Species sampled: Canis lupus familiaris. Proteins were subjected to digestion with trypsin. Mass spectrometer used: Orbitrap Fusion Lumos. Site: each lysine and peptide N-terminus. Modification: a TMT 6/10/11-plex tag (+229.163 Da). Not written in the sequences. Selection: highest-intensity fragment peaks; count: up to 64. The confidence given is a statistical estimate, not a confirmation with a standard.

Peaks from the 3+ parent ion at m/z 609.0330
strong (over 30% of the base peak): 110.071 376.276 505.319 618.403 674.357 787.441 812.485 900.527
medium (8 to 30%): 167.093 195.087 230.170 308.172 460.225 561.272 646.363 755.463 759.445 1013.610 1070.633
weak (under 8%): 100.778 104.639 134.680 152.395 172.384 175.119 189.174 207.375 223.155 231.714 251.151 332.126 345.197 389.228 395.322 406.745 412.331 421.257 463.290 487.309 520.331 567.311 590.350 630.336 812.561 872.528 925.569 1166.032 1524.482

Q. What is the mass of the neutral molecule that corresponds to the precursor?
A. Result 1824.077 Da; calc: (m/z − 1.00728) × 3.

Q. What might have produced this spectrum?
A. DDTLLLIGHLEK
Confidence in the match: 99%

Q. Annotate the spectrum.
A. 376.276 = y1 | 505.319 = y2 | 618.403 = y3 | 755.463 = y4 | 812.485 = y5 | 406.745 = y5(2+) | 925.569 = y6 | 463.290 = y6(2+) | 345.197 = b1 | 460.225 = b2 | 561.272 = b3 | 674.357 = b4 | 787.441 = b5 | 900.527 = b6 | 1013.610 = b7 | 1070.633 = b8 | 487.309 = y2-H2O | 646.363 = a4 | 759.445 = a5 | 872.528 = a6 | 167.093 = internal GH-CO | 195.087 = internal GH | 223.155 = internal HL-CO | 251.151 = internal HL | 308.172 = internal IGH | 421.257 = internal LIGH | 110.071 = Imm-H | 230.170 = whole tag

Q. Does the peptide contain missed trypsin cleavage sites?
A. None were missed.